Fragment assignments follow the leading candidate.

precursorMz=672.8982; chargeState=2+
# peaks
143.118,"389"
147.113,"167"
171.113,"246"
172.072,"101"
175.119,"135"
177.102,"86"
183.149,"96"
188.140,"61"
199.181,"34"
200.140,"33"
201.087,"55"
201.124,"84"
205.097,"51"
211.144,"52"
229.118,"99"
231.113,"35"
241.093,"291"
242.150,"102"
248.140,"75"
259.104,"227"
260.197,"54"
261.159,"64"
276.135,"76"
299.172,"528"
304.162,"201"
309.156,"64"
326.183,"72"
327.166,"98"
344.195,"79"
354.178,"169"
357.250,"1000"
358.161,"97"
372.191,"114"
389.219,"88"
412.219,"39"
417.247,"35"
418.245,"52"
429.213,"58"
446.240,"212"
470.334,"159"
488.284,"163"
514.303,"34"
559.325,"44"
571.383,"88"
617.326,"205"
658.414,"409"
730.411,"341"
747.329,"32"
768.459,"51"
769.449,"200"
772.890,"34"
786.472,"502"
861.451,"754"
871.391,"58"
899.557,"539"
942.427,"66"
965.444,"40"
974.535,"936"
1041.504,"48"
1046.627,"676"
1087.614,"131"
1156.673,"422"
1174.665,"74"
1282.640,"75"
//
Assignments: 147.113: y1 +K; 260.197: y2 +L; 357.250: y3 +P; 470.334: y4 +L; 571.383: y5 +T; 658.414: y6 +S; 786.472: y7 +Q; 899.557: y8 +I; 1046.627: y9 +F; 171.113: b2 +GL; 299.172: b3 +Q; 446.240: b4 +F; 559.325: b5 +I; 768.459: y7-18; 769.449: y7-17; 1156.673: y10-18; 429.213: b4-17; 143.118: a2; 418.245: a4; 183.149: internal LP-28; 211.144: internal LP; 242.150: internal LQ; 248.140: internal QF-28; 261.159: internal FI; 276.135: internal QF; 389.219: internal LQF
Candidate: GLQFIQSTLPLK
Confidence in the match: 0.99
Modifications: none; Calculated mass: 1343.7813 Da; Mass error: +0.4 ppm; Bond coverage: 10 of 11; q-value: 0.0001; Taxon: Mus musculus; Neutral mass: 1343.782 Da

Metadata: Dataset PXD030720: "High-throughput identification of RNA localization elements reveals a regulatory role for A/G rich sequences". The biological source of the sample is Mus musculus. Experimental condition: material: RNA pull-down eluate from differentiated neuronal cell lysate; extract: desthiobiotinylated RNA affinity purification. The peptides come from proteins digested with trypsin. For these measurements the instrument was Q Exactive HF. Note that fragments of known charge are reported as if singly charged.